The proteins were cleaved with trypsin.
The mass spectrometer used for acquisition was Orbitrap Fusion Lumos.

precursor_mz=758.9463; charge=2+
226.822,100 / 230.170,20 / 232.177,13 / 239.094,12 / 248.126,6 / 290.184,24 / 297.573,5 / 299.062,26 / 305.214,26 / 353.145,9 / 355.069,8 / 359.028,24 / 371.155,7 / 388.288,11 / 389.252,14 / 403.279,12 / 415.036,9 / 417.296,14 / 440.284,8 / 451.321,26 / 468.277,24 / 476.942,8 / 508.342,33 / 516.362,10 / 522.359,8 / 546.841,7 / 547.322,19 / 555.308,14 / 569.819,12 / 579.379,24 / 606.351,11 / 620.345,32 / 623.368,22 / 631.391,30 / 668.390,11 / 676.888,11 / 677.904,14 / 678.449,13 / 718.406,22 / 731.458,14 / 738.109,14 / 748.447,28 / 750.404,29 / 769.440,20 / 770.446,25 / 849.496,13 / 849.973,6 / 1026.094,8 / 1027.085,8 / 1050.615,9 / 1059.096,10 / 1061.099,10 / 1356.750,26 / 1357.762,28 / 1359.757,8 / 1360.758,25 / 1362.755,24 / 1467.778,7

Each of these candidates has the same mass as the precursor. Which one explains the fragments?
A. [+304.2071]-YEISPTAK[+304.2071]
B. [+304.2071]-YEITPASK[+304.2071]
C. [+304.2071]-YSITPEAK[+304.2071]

Choice C ([+304.2071]-YSITPEAK[+304.2071]).

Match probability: 99%
Peak labels: 305.214 (intact tag); 440.284 (a1); 451.321 (y1); 468.277 (b1); 522.359 (y2); 555.308 (b2); 668.390 (b3); 748.447 (y4); 769.440 (b4); 849.496 (y5)